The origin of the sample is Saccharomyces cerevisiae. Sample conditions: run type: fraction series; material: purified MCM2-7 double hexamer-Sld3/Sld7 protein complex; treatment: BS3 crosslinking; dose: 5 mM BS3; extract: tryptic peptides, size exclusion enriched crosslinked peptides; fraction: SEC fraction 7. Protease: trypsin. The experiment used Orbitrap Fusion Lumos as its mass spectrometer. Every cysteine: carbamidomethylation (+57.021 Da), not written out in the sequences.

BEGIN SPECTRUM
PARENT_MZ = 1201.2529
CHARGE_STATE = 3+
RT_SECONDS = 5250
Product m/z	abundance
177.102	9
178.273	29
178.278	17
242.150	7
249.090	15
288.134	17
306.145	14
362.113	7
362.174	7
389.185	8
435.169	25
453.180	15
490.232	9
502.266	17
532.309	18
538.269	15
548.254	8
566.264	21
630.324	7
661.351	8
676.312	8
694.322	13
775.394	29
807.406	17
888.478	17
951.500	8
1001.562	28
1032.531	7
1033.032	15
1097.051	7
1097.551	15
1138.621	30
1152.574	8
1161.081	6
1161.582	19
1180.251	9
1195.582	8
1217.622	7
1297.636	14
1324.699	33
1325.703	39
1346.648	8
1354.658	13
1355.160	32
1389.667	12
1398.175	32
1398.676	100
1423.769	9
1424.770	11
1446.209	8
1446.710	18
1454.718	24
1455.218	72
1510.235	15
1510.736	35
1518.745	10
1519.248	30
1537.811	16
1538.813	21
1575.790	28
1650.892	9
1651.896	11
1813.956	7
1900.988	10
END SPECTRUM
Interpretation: GFTM(ox)LQLSNCIQEYSYLNVWHLINEGNTLK
Estimated confidence: 99%
Competing matches: none
Modifications: oxidation on M4 | Calculated monoisotopic mass: 3600.7381 Da | Error: -0.3 ppm | Share of listed intensity explained: 90% | Cleavages seen: 23 of 29 | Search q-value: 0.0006 | From protein: DNA replication licensing factor MCM7 (MCM7, P38132) | Residues whose order the peaks leave open: G1-T3, G26-K30
Assignments:
532.31 → y5
661.35 → y6
775.39 → y7
888.48 → y8
1001.56 → y9
1138.62 → y10
1324.70 → y11
1423.77 → y12
1537.81 → y13
1650.89 → y14
1813.96 → y15
1900.99 → y16
1032.53 → y17^2+
1097.05 → y18^2+
1161.08 → y19^2+
1217.62 → y20^2+
1297.64 → y21^2+
1354.66 → y22^2+
1398.18 → y23^2+
1454.72 → y24^2+
1518.75 → y25^2+
306.15 → b3
453.18 → b4
566.26 → b5
694.32 → b6
807.41 → b7
1152.57 → y19-NH3^2+
1389.67 → y23-NH3^2+
1446.21 → y24-NH3^2+
1510.24 → y25-NH3^2+
288.13 → b3-H2O
389.19 → b4-CH4SO
435.17 → b4-H2O
502.27 → b5-CH4SO
548.25 → b5-H2O
630.32 → b6-CH4SO
676.31 → b6-H2O
177.10 → a2
538.27 → a5
1195.58 → prec-NH3^3+
242.15 → internal-LQ
249.09 → internal-TM(ox)
362.11 → internal-SNC
362.17 → internal-TM(ox)L
490.23 → internal-TM(ox)LQ
1033.03 → y17^2+ isotope
1097.55 → y18^2+ isotope
1325.70 → y11 isotope
1355.16 → y22^2+ isotope
1398.68 → y23^2+ isotope
1424.77 → y12 isotope
1446.71 → y24-NH3^2+ isotope
1455.22 → y24^2+ isotope
1510.74 → y25-NH3^2+ isotope
1519.25 → y25^2+ isotope
1538.81 → y13 isotope
1651.90 → y14 isotope